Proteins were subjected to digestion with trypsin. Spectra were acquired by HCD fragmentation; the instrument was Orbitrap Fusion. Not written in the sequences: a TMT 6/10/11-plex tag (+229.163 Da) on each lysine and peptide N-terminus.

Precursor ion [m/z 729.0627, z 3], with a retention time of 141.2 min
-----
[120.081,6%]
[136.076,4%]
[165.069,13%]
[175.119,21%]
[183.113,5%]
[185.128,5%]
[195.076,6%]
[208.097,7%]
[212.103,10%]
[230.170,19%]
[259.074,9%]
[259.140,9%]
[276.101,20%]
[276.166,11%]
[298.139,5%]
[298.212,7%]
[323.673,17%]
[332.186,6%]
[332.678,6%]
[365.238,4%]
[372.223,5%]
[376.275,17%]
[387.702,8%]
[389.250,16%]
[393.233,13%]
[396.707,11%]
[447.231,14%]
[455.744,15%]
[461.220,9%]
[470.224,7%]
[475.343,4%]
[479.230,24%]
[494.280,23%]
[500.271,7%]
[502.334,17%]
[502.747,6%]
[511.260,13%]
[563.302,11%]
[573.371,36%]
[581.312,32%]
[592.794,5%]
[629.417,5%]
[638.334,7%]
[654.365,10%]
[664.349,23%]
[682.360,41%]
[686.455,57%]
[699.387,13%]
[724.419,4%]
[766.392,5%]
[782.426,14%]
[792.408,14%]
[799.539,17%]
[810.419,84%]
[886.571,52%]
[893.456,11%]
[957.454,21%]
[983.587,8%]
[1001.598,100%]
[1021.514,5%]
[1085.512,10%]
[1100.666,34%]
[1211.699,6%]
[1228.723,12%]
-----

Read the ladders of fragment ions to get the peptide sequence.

The 3+ precursor at m/z 729.0627 corresponds to a neutral mass of 2184.166 Da.

y series | from C-terminus | start H2O + H+ (19.018):
y1 175.119: +156.101 = R
y2 276.166: +101.047 = T
y3 389.250: +113.084 = L/I
y4 502.334: +113.084 = L/I
y5 573.371: +71.037 = A
y6 686.455: +113.084 = L/I
y7 799.539: +113.084 = L/I
y8 886.571: +87.032 = S
y9 1001.598: +115.027 = D
y10 1100.666: +99.068 = V
y11 1228.723: +128.057 = Q
Subtracting the last y ion from MH+: 956.45 = an unresolved gap

b series | from N-terminus | start H+ (1.007):
b1 393.233: +392.226 = Y with the terminal +229.16
b2 494.280: +101.047 = T
b3 581.312: +87.032 = S
b4 682.360: +101.048 = T
b5 810.419: +128.059 = Q
b6 957.454: +147.035 = M(+15.99)
b7 1085.512: +128.058 = Q

Peptide matched to the spectrum: YTSTQM[Oxidation]QVDSILALLTR, computed mass 2184.166 Da. The steps do not tell L from I, so the letters chosen there are not shown by the ladders.

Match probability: 99%
Identified fragments:
ion	m/z
Y immonium	136.076
y(1)	175.119
internal LA	185.128
cleaved tag	230.170
y(2)-NH3	259.140
internal QM[Oxidation]	276.101
y(2)	276.166
internal ILA	298.212
a(1)	365.238
y(3)-NH3	372.223
y(3)	389.250
b(1)	393.233
b(2)	494.280
y(4)	502.334
b(3)-H2O	563.302
y(5)	573.371
b(3)	581.312
a(4)	654.365
b(4)-H2O	664.349
b(4)	682.360
y(6)	686.455
a(5)	782.426
b(5)-H2O	792.408
y(7)	799.539
b(5)	810.419
y(8)	886.571
b(6)-CH4SO	893.456
b(6)	957.454
y(9)-H2O	983.587
y(9)	1001.598
b(7)-CH4SO	1021.514
b(7)	1085.512
y(10)	1100.666
y(11)-NH3	1211.699
y(11)	1228.723